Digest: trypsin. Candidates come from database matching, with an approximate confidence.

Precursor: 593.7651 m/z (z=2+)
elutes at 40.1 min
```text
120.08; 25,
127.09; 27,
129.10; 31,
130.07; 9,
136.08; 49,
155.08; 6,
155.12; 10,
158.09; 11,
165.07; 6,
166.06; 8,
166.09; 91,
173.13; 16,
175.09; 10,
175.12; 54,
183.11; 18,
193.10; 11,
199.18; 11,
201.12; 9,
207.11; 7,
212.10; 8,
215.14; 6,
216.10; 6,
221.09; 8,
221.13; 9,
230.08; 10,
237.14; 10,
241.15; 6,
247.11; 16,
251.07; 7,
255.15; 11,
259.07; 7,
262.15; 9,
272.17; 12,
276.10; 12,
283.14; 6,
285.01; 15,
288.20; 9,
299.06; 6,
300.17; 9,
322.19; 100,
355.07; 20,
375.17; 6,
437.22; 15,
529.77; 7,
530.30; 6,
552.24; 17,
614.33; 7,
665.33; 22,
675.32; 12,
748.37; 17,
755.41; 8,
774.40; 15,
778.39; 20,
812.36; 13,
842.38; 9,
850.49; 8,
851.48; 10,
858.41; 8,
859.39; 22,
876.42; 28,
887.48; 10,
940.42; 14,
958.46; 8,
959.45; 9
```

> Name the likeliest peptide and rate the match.
VM[+15.9949]QM[+15.9949]IDDFR
Confidence: very high, 99%
Other candidates: none close

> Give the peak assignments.
imm(F)	120.08
y1-NH3	158.09
y1	175.12
b2-CH4SO	183.11
b2	247.11
y2	322.19
b3	375.17
y3	437.22
y4	552.24
y5	665.33
y6-CH4SO	748.37
y6	812.36
y7-CH4SO	876.42
y7	940.42

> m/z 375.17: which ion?
m/z 375.17 is due to b3, that is, the first 3 residues (VMQ), charge 1+.

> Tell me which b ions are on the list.
b2 and b3.

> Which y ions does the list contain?
y1, y2, y3, y4, y5, y6 and y7.